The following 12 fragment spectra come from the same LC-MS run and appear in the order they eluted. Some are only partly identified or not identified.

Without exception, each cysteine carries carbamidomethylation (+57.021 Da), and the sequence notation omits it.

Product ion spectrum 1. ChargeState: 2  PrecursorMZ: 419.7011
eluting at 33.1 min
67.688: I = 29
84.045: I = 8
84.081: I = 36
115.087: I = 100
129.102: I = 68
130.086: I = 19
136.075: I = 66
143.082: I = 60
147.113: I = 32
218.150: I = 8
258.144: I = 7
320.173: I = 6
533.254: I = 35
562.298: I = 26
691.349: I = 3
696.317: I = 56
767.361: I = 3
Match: AAYDEAAK (prob. 95%)
Elemental formula: C36H55N9O14
Precursor mass error: +1.0 ppm
Share of listed intensity explained: 87%
Bond coverage: 5 of 7
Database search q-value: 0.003
Precursor neutral mass: 837.388 Da
Fragment matches: 147.113 = y1, 218.150 = y2, 533.254 = y5, 696.317 = y6, 767.361 = y7, 143.082 = b2, 129.102 = y1-H2O, 130.086 = y1-NH3, 115.087 = a2, 84.045 = immonium E-H2O, 84.081 = immonium K-NH3, 136.075 = immonium Y

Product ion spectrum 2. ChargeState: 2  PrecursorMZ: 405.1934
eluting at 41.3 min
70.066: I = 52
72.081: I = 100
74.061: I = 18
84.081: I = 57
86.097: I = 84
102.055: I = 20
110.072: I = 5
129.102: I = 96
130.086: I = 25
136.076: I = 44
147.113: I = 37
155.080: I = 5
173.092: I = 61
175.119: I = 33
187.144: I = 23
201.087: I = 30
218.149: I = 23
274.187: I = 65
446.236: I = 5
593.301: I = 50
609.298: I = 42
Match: AEYGDVR (prob. 80%); alternatively other (prob. 20%)
Precursor neutral mass: 808.372 Da
Fragment matches: 175.119 = y1, 274.187 = y2, 446.236 = y4, 609.298 = y5, 201.087 = b2, 173.092 = a2, 72.081 = immonium V, 102.055 = immonium E, 136.076 = immonium Y

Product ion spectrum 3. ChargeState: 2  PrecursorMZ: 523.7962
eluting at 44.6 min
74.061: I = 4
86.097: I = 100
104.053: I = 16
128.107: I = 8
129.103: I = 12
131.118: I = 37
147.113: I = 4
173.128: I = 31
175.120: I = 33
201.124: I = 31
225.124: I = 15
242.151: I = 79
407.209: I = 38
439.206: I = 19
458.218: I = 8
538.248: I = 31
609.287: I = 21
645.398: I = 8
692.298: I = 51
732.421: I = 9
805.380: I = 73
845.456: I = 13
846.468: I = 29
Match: VTNSGGTALVK (prob. 90%)
Elemental formula: C44H79N13O16
Precursor mass error: +1.0 ppm
Share of listed intensity explained: 34%
Bond coverage: 4 of 10
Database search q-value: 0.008
Precursor neutral mass: 1045.578 Da
Fragment matches: 147.113 = y1, 645.398 = y7, 732.421 = y8, 846.468 = y9, 201.124 = b2, 129.103 = y1-H2O, 173.128 = a2, 74.061 = immonium T, 86.097 = immonium L/I

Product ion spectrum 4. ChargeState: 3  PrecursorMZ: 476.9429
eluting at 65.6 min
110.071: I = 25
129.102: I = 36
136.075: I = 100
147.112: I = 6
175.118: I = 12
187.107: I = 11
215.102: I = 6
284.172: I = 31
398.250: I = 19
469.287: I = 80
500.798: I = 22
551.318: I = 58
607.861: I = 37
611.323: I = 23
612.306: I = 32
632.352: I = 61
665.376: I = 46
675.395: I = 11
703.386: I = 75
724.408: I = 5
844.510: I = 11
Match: VDITGVGVKAEGKR (prob. 90%)
Elemental formula: C61H109N19O20
Precursor mass error: -1.9 ppm
Share of listed intensity explained: 27%
Bond coverage: 5 of 13
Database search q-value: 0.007
Precursor neutral mass: 1427.807 Da
Fragment matches: 175.118 = y1, 500.798 = y10++, 551.318 = y11++, 607.861 = y12++, 665.376 = y13++, 215.102 = b2, 187.107 = a2

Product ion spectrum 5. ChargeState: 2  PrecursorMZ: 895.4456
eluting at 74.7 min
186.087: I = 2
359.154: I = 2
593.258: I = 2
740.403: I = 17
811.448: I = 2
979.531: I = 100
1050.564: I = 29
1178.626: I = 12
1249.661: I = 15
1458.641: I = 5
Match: TSSTYAQAPAAPVNSPAR via the M+1 peak (prob. 90%)
Elemental formula: C76H121N23O27
Share of listed intensity explained: 96%
Bond coverage: 6 of 17
Precursor neutral mass: 1788.877 Da (M+1 peak)
Fragment matches: 740.403 = y7, 811.448 = y8, 979.531 = y10, 1050.564 = y11, 1178.626 = y12, 1249.661 = y13, 359.154 = b4-H2O, 593.258 = b6-H2O

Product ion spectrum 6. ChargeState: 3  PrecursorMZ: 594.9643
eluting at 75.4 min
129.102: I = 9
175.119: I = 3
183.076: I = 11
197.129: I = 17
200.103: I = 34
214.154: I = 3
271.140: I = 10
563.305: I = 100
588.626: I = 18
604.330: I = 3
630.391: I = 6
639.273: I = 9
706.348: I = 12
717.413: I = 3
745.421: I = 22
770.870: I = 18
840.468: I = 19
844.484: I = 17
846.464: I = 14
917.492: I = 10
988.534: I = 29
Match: unassigned
Precursor neutral mass: 1781.871 Da
Seems to contain ions of: AQAAEIIEQSK, 2+, precursor 594.31. Ions: 200.103 = b2, 271.140 = b3, 604.330 = y5, 717.413 = y6, 917.492 = y8, 988.534 = y9

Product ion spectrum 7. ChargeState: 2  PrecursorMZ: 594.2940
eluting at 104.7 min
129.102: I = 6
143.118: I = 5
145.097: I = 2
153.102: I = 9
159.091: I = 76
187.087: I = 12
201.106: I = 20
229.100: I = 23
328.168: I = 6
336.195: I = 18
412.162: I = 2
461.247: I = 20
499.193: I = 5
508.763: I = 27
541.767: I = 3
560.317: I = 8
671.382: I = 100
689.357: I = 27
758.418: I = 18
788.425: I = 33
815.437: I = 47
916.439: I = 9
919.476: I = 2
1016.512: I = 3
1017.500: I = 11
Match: EGWGSPIANTR (prob. 90%)
Elemental formula: C51H78N16O17
Precursor mass error: +0.3 ppm
Share of listed intensity explained: 58%
Bond coverage: 4 of 10
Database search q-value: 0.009
Precursor neutral mass: 1186.573 Da
Fragment matches: 461.247 = y4, 671.382 = y6, 336.195 = y6++, 758.418 = y7, 815.437 = y8, 412.162 = b4-H2O, 499.193 = b5-H2O, 159.091 = immonium W

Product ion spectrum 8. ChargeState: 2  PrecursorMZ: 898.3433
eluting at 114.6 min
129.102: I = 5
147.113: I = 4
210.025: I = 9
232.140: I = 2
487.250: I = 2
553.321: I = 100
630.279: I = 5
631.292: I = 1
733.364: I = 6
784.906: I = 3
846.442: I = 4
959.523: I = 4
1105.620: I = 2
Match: no reliable match
Precursor neutral mass: 1794.672 Da

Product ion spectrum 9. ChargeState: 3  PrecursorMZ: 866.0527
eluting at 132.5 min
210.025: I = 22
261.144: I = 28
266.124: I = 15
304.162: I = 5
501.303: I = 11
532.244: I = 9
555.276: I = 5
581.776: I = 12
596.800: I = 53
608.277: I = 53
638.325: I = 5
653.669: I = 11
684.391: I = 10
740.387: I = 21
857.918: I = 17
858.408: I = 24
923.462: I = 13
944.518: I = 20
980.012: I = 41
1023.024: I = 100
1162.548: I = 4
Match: no peptide assigned
Precursor neutral mass: 2595.136 Da

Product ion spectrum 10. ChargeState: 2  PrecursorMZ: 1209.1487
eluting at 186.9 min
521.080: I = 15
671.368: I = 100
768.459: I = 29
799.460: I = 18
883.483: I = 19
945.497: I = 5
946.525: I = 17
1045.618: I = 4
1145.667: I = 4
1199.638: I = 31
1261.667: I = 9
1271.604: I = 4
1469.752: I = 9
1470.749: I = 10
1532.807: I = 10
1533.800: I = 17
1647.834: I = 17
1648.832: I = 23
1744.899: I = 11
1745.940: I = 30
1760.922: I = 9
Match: AALGVDKIDSWDTVFKPENIAK (prob. 90%)
Elemental formula: C110H173N27O34
Precursor mass error: +7.9 ppm
Share of listed intensity explained: 53%
Bond coverage: 7 of 21
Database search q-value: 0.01
Precursor neutral mass: 2416.283 Da
Fragment matches: 671.368 = y6, 799.460 = y7, 946.525 = y8, 1261.667 = y11, 768.459 = b8, 883.483 = b9, 1271.604 = b12, 1744.899 = y15-H2O

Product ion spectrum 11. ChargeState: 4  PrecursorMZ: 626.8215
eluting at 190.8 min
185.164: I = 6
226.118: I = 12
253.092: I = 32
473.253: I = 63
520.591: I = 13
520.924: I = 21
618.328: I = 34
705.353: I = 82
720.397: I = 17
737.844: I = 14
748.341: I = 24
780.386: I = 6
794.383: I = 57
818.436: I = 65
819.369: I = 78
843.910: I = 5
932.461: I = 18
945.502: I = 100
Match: HDYFIEHKFEAGLVLSGWEVK (prob. 90%)
Elemental formula: C119H170N28O32
Precursor mass error: +1.3 ppm
Share of listed intensity explained: 45%
Bond coverage: 6 of 20
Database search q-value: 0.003
Precursor neutral mass: 2503.257 Da
Fragment matches: 618.328 = y5, 705.353 = y6, 818.436 = y7, 253.092 = b2, 737.844 = b12++, 794.383 = b13++, 843.910 = b14++

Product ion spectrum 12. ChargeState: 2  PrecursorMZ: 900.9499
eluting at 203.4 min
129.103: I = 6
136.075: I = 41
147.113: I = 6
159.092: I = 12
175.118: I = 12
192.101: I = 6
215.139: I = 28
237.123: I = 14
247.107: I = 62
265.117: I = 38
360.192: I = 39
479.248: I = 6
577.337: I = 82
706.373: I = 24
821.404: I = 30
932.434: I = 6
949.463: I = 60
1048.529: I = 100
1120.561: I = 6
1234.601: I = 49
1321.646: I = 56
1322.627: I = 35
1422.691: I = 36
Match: no peptide assigned
Precursor neutral mass: 1799.885 Da

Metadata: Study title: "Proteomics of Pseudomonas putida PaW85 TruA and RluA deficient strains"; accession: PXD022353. organism=Pseudomonas putida KT2440. Recorded for this sample: strain: PaW85 (KT2440 isogenic); material: whole cells; genotype: truA deletion; medium: M9 glucose + casamino acids; time: mid-log phase. For digestion, trypsin was used. Acquisition was done on LTQ Orbitrap XL.